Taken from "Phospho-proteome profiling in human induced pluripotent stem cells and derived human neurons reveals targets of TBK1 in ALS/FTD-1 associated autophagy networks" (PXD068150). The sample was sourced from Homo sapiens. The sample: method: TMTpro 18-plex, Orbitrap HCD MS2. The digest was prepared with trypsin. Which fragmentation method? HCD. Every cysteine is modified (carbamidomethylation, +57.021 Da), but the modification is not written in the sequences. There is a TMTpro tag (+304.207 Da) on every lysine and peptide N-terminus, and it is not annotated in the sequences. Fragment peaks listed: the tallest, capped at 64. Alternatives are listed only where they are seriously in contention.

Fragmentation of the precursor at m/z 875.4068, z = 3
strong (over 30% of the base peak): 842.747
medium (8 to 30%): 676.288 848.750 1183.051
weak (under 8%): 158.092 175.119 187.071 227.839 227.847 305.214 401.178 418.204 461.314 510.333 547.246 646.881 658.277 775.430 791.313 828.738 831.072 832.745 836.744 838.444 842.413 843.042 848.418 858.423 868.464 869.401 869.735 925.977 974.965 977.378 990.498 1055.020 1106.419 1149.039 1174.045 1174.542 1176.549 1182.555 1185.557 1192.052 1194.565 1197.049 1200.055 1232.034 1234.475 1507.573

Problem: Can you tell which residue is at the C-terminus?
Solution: R, arginine.

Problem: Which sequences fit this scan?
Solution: RKGS[+79.9663]GSEQEGEDEEGGER
Confidence: 98%
Close rivals: none in contention

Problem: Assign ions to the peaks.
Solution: 158.092 is y1-NH3, 175.119 is y1, 187.071 is internal EG, 305.214 is cleaved tag, 401.178 is y4-NH3, 418.204 is y4, 461.314 is b1, 510.333 is b4-H3PO4 2+, 547.246 is y5, 646.881 is b7-H3PO4 2+, 658.277 is y6-H2O, 676.288 is y6, 775.430 is b9-H3PO4 2+, 791.313 is y7, 842.747 is prec-H3PO4 3+, 868.464 is b11-H3PO4 2+, 869.401 is prec-H2O 3+, 869.735 is prec-NH3 3+, 925.977 is b12-H3PO4 2+, 974.965 is b12 2+, 977.378 is y9, 990.498 is b13-H3PO4 2+, 1055.020 is b14-H3PO4 2+, 1106.419 is y10, 1234.475 is y11, 1507.573 is y14

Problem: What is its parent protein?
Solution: RNA polymerase-associated protein CTR9 homolog (CTR9, Q6PD62), residues 938 to 955.

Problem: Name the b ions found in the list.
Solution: b1 and b12.

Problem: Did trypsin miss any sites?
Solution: 2 (after R1 and K2).